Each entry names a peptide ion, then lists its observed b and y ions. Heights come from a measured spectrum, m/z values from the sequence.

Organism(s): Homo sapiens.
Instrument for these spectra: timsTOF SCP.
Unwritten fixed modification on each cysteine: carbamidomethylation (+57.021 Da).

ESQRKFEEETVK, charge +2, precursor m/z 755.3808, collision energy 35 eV
m/z:347.229 relInt:72 assignment:y3
m/z:476.271 relInt:15 assignment:y4
m/z:501.242 relInt:61 assignment:b4
m/z:605.314 relInt:52 assignment:y5
m/z:629.337 relInt:55 assignment:b5
m/z:734.357 relInt:39 assignment:y6
m/z:776.405 relInt:67 assignment:b6
m/z:881.425 relInt:100 assignment:y7
m/z:905.448 relInt:50 assignment:b7
m/z:1034.490 relInt:45 assignment:b8
m/z:1163.533 relInt:30 assignment:b9

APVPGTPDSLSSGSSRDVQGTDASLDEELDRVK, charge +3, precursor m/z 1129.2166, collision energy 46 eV
m/z:365.218 relInt:57 assignment:b4
m/z:523.287 relInt:50 assignment:b6
m/z:630.393 relInt:63 assignment:y5
m/z:637.833 relInt:100 assignment:y11^2
m/z:759.436 relInt:50 assignment:y6
m/z:1003.505 relInt:78 assignment:y8
m/z:1432.181 relInt:62 assignment:y27^2

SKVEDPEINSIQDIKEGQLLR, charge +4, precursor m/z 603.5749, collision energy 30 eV
m/z:315.203 relInt:85 assignment:b3
m/z:586.367 relInt:100 assignment:y5
m/z:656.883 relInt:66 assignment:y11^2
m/z:757.420 relInt:91 assignment:y13^2
m/z:956.589 relInt:46 assignment:y8

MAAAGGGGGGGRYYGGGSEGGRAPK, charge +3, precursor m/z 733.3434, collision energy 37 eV
m/z:274.122 relInt:72 assignment:b3
m/z:345.159 relInt:47 assignment:b4
m/z:402.181 relInt:35 assignment:b5
m/z:429.725 relInt:44 assignment:y9^2
m/z:459.202 relInt:42 assignment:b6
m/z:486.746 relInt:44 assignment:y11^2
m/z:516.224 relInt:25 assignment:b7
m/z:573.245 relInt:30 assignment:b8
m/z:585.347 relInt:28 assignment:y6
m/z:784.882 relInt:53 assignment:y16^2
m/z:801.421 relInt:30 assignment:y8
m/z:813.393 relInt:46 assignment:y17^2
m/z:841.903 relInt:80 assignment:y18^2
m/z:870.414 relInt:53 assignment:y19^2
m/z:898.925 relInt:37 assignment:y20^2
m/z:915.464 relInt:25 assignment:y10
m/z:927.435 relInt:100 assignment:y21^2
m/z:962.954 relInt:43 assignment:y22^2
m/z:972.486 relInt:23 assignment:y11
m/z:998.473 relInt:26 assignment:y23^2
m/z:1033.991 relInt:38 assignment:y24^2

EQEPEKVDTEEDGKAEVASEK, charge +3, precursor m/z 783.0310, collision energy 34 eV
m/z:363.187 relInt:47 assignment:y3
m/z:387.151 relInt:81 assignment:b3
m/z:431.237 relInt:50 assignment:y8^2
m/z:459.748 relInt:59 assignment:y9^2
m/z:533.293 relInt:66 assignment:y5
m/z:581.783 relInt:100 assignment:y11^2
m/z:662.336 relInt:64 assignment:y6
m/z:696.828 relInt:69 assignment:y13^2
m/z:715.302 relInt:8 assignment:b12^2
m/z:733.373 relInt:74 assignment:y7
m/z:741.341 relInt:55 assignment:b6
m/z:754.342 relInt:62 assignment:y14^2
m/z:907.900 relInt:71 assignment:b16^2
m/z:955.437 relInt:55 assignment:b8
m/z:957.434 relInt:16 assignment:b17^2
m/z:980.971 relInt:64 assignment:y18^2
m/z:1036.469 relInt:47 assignment:b19^2
m/z:1045.492 relInt:74 assignment:y19^2
m/z:1162.559 relInt:59 assignment:y11

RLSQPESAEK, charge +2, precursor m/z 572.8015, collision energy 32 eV
m/z:276.155 relInt:37 assignment:y2
m/z:357.224 relInt:30 assignment:b3
m/z:434.225 relInt:42 assignment:y4
m/z:485.283 relInt:100 assignment:b4
m/z:660.320 relInt:33 assignment:y6
m/z:711.378 relInt:27 assignment:b6
m/z:798.410 relInt:28 assignment:b7
m/z:869.448 relInt:30 assignment:b8
m/z:998.490 relInt:31 assignment:b9

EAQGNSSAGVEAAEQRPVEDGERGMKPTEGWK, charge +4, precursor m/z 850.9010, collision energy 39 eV
m/z:329.146 relInt:55 assignment:b3
m/z:386.167 relInt:77 assignment:b4
m/z:500.210 relInt:86 assignment:b5
m/z:587.242 relInt:70 assignment:b6
m/z:745.311 relInt:35 assignment:b8
m/z:793.364 relInt:100 assignment:b16^2
m/z:810.378 relInt:55 assignment:y14^2
m/z:841.890 relInt:69 assignment:b17^2
m/z:1050.518 relInt:58 assignment:y18^2

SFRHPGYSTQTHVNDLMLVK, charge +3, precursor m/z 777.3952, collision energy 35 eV
m/z:359.265 relInt:75 assignment:y3
m/z:391.209 relInt:72 assignment:b3
m/z:466.722 relInt:63 assignment:b8^2
m/z:490.306 relInt:80 assignment:y4
m/z:517.246 relInt:54 assignment:b9^2
m/z:528.268 relInt:65 assignment:b4
m/z:534.797 relInt:54 assignment:y9^2
m/z:603.390 relInt:61 assignment:y5
m/z:631.799 relInt:68 assignment:b11^2
m/z:682.342 relInt:89 assignment:b6
m/z:700.329 relInt:52 assignment:b12^2
m/z:718.417 relInt:62 assignment:y6
m/z:824.922 relInt:84 assignment:y14^2
m/z:832.460 relInt:54 assignment:y7
m/z:864.398 relInt:100 assignment:b15^2
m/z:920.940 relInt:39 assignment:b16^2
m/z:931.528 relInt:45 assignment:y8
m/z:970.488 relInt:50 assignment:y17^2
m/z:986.460 relInt:77 assignment:b17^2
m/z:1161.544 relInt:58 assignment:b10
m/z:1262.591 relInt:50 assignment:b11
m/z:1297.693 relInt:32 assignment:y11

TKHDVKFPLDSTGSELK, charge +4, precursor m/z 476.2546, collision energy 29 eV
m/z:260.197 relInt:41 assignment:y2
m/z:355.203 relInt:61 assignment:b6^2
m/z:367.209 relInt:45 assignment:b3
m/z:389.239 relInt:29 assignment:y3
m/z:428.737 relInt:40 assignment:b7^2
m/z:476.271 relInt:40 assignment:y4
m/z:477.264 relInt:70 assignment:b8^2
m/z:482.236 relInt:31 assignment:b4
m/z:533.293 relInt:100 assignment:y5
m/z:533.806 relInt:87 assignment:b9^2
m/z:581.304 relInt:55 assignment:b5
m/z:591.319 relInt:51 assignment:b10^2
m/z:597.306 relInt:29 assignment:y11^2
m/z:634.341 relInt:34 assignment:y6
m/z:634.835 relInt:41 assignment:b11^2
m/z:685.359 relInt:35 assignment:b12^2
m/z:709.399 relInt:21 assignment:b6
m/z:721.373 relInt:30 assignment:y7
m/z:836.400 relInt:7 assignment:y8
m/z:856.468 relInt:44 assignment:b7

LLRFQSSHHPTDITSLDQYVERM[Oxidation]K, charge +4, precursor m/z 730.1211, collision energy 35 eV
m/z:485.267 relInt:100 assignment:b8^2
m/z:553.796 relInt:48 assignment:b9^2
m/z:658.404 relInt:32 assignment:b5
m/z:678.360 relInt:41 assignment:y5
m/z:710.360 relInt:94 assignment:b12^2
m/z:841.424 relInt:43 assignment:y6
m/z:906.446 relInt:56 assignment:y15^2
m/z:917.484 relInt:61 assignment:b16^2
m/z:969.526 relInt:53 assignment:b8

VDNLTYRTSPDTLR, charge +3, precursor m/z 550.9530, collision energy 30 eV
m/z:301.169 relInt:46 assignment:y5^2
m/z:329.146 relInt:99 assignment:b3
m/z:389.251 relInt:41 assignment:y3
m/z:442.230 relInt:36 assignment:b4
m/z:473.259 relInt:40 assignment:y8^2
m/z:482.248 relInt:30 assignment:b8^2
m/z:504.278 relInt:22 assignment:y4
m/z:543.277 relInt:37 assignment:b5
m/z:554.791 relInt:39 assignment:y9^2
m/z:601.330 relInt:41 assignment:y5
m/z:605.315 relInt:89 assignment:y10^2
m/z:661.857 relInt:39 assignment:y11^2
m/z:688.362 relInt:60 assignment:y6
m/z:718.878 relInt:100 assignment:y12^2
m/z:776.392 relInt:99 assignment:y13^2
m/z:789.410 relInt:37 assignment:y7
m/z:1050.521 relInt:22 assignment:b9